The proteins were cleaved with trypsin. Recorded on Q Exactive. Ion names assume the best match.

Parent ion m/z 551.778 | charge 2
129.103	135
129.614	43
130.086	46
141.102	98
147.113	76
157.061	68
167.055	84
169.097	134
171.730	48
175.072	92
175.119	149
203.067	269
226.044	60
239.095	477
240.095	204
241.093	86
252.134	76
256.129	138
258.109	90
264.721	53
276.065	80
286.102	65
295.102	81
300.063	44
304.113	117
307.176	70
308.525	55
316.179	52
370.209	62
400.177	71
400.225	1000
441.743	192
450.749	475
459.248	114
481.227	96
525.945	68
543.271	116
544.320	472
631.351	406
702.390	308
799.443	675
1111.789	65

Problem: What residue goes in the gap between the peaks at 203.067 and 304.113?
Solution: Gap of 101.046 observed, consistent with residue mass 101.048 for threonine (T).

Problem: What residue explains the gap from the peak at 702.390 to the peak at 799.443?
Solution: The step is 97.053; proline (P) has residue mass 97.053 and matches it.

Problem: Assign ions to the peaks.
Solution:
y1 +R: 175.119
y5: 544.320
y6 +S: 631.351
y6²⁺: 316.179
y7 +A: 702.390
y8 +P: 799.443
y8²⁺: 400.225
y9²⁺ +T: 450.749
b2 +SD: 203.067
b3 +T: 304.113
y6-H2O²⁺: 307.176
y9-H2O²⁺: 441.743
b3-H2O: 286.102
a2: 175.072
int PA-CO: 141.102
int PA: 169.097
int PAS: 256.129
int PSGK: 370.209

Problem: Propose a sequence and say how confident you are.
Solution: SDTPASPSGKR - confident, 99%

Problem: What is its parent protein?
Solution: Transcription termination/antitermination protein NusG (nusG, Q2SU14, Burkholderia thailandensis), residues 2 to 12.